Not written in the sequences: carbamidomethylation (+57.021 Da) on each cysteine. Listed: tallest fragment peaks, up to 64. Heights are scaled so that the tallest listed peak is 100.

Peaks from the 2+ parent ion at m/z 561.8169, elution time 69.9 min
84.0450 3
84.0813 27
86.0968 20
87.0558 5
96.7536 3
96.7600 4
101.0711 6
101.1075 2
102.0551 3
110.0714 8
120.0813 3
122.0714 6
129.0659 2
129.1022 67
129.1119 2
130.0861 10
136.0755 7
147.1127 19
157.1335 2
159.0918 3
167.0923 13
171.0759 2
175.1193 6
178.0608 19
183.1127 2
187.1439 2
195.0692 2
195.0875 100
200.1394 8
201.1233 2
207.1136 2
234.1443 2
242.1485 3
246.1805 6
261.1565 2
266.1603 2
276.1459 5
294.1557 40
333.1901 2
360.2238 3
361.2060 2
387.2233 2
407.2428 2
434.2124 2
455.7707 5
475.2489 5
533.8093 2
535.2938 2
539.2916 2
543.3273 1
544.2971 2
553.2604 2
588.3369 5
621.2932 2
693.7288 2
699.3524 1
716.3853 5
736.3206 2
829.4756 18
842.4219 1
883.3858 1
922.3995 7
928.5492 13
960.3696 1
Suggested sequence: GHVIQIDNVK 0.99
Molecular formula: C49H83N15O15; Monoisotopic mass: 1121.6193 Da; Precursor error: -0.1 ppm; Explained intensity: 77%; Bonds covered: 8 of 9; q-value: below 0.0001; Protein: Thioredoxin domain-containing protein (TRIADDRAFT_53799, B3RQ72); Residues the ladder does not order: G1-H2
Explained peaks: {"Imm-Q-NH3": 84.0450, "Imm-K-NH3": 84.0813, "Imm-L/I": 86.0968, "Imm-N": 87.0558, "Imm-Q": 101.0711, "Imm-K": 101.1075, "Imm-H": 110.0714, "y1-H2O+": 129.1022, "y1-NH3+": 130.0861, "y1+": 147.1127, "a2+": 167.0923, "b2+": 195.0875, "int(IQ)": 242.1485, "y2+": 246.1805, "a3+": 266.1603, "b3-H2O+": 276.1459, "b3+": 294.1557, "y3+": 360.2238, "b4+": 407.2428, "y8-H2O++": 455.7707, "y4+": 475.2489, "b5+": 535.2938, "y5+": 588.3369, "y6+": 716.3853, "y7+": 829.4756, "y8+": 928.5492}

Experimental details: Species sampled: Trichoplax sp. H2. Experimental condition: material: whole animals. Digestion was done with trypsin. Measured on Q Exactive (HCD).